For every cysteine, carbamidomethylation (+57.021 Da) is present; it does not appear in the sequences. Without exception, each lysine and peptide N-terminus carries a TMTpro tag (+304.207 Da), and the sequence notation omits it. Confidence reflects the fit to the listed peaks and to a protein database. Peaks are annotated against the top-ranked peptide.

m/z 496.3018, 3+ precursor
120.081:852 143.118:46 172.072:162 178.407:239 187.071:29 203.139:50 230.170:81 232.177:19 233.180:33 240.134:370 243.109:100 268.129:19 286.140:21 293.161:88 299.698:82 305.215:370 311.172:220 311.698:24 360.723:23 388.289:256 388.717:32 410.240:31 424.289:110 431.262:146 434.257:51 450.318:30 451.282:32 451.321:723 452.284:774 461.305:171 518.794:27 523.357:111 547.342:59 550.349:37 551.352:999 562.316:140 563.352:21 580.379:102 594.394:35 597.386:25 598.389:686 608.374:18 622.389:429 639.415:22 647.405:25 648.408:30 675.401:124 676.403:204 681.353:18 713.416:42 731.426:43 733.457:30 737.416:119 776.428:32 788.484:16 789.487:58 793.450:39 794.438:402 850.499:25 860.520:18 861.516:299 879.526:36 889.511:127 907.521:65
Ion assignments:
451.321 → y1 +K
452.284 → b1 +F
551.352 → b2 +V
622.389 → b3 +A
737.416 → b4 +D
850.499 → b5 +L
733.457 → y3-NH3
424.289 → a1
523.357 → a2
594.394 → a3
187.071 → int AD
286.140 → int VAD
120.081 → immonium F
305.215 → cleaved tag
Candidates, best first:
1) FVADLWK	near certain
Elemental formula: C60[13C]14H113N11[15N]4O16
Theoretical neutral mass: 1485.8841 Da
Mass error: -0.3 ppm
Bond coverage: 6 of 6
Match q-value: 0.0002
Species: Homo sapiens
Precursor neutral mass: 1485.884 Da
Order taken from the database: none

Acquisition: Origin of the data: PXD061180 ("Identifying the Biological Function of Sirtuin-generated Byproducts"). Species sampled: Homo sapiens. Conditions of this sample: strain: HCT116; material: cell lysate; extract: soluble fraction after 48-58 °C heat gradient; multiplexed treatments: water control, O-acetyl-ADP-ribose, ADP-ribose, nicotinamide, NAD, AMP (1 mM each). The proteins had been digested by trypsin. Mass spectrometer Orbitrap Fusion Lumos, fragmentation HCD.